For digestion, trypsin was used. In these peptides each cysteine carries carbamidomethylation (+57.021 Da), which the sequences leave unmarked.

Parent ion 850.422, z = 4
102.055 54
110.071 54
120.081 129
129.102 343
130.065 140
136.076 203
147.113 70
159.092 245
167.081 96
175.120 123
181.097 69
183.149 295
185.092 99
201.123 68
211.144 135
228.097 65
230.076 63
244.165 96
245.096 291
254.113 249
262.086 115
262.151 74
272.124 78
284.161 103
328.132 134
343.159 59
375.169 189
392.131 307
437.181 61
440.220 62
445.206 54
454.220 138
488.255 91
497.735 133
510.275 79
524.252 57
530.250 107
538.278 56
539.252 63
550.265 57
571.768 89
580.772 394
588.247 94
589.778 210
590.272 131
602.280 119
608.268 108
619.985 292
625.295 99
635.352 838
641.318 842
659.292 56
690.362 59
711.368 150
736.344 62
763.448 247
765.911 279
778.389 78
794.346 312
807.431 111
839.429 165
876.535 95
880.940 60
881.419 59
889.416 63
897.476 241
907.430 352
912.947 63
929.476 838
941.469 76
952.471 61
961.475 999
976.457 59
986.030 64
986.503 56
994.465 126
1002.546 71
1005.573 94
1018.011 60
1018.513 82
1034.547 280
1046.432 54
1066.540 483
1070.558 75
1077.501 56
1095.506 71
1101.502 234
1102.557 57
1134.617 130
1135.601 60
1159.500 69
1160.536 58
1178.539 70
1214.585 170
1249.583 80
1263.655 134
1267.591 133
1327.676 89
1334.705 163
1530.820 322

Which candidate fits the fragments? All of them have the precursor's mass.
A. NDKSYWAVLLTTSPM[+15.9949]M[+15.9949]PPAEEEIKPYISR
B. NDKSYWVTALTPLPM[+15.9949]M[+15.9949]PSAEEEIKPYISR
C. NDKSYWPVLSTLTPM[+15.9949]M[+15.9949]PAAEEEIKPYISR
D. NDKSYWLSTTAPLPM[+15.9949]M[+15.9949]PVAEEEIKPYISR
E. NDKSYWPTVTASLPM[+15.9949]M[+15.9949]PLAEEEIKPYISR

D, peptide NDKSYWLSTTAPLPM[+15.9949]M[+15.9949]PVAEEEIKPYISR. Totals of matched b and y ions: 14 for A, 16 for B, 13 for C, 28 for D and 14 for E.

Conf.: 0.99
Explained peaks: 961.475 [y16²⁺]; 641.318 [y16³⁺]; 929.476 [y16-CH4SO²⁺]; 635.352 [y5]; 1066.540 [y18²⁺]; 907.430 [b7]; 1530.820 [y13]; 794.346 [b6]; 392.131 [PM[+15.9949]M[+15.9949] internal]; 183.149 [PL-CO internal]; 245.096 [PM[+15.9949] internal]; 1034.547 [y18-CH4SO²⁺]; 765.911 [y13²⁺]; 763.448 [y6]; 159.092 [imm(W)]; 589.778 [b10-H2O²⁺]; 136.076 [imm(Y)]; 839.429 [y14²⁺]; 1334.705 [y11]; 711.368 [y18³⁺]; 454.220 [b7²⁺]; 211.144 [PL internal]; 1263.655 [y10]; 497.735 [b8²⁺]; 1267.591 [b11]; 590.272 [b10-NH3²⁺]; 1134.617 [y9]; 994.465 [b8]; 175.120 [y1]; 807.431 [y14-CH4SO²⁺]; 608.268 [b5]; 625.295 [b11-H2O²⁺]; 876.535 [y7]; 1005.573 [y8]; 1018.513 [y17²⁺+i]; 1249.583 [b11-H2O]; 262.151 [y2]; 1095.506 [b9]; 1178.539 [b10-H2O]; 201.123 [LS internal]; 889.416 [b7-H2O]; 230.076 [b2]; 539.252 [b9-H2O²⁺]; 912.947 [y15²⁺]; 952.471 [y16-H2O²⁺]; 437.181 [SYW internal]; 1018.011 [y17²⁺]; 976.457 [b8-H2O]; 550.265 [SYWL internal]; 1077.501 [b9-H2O]; 659.292 [PM[+15.9949]M[+15.9949]PVA internal]; 102.055 [imm(E)]; 445.206 [b4]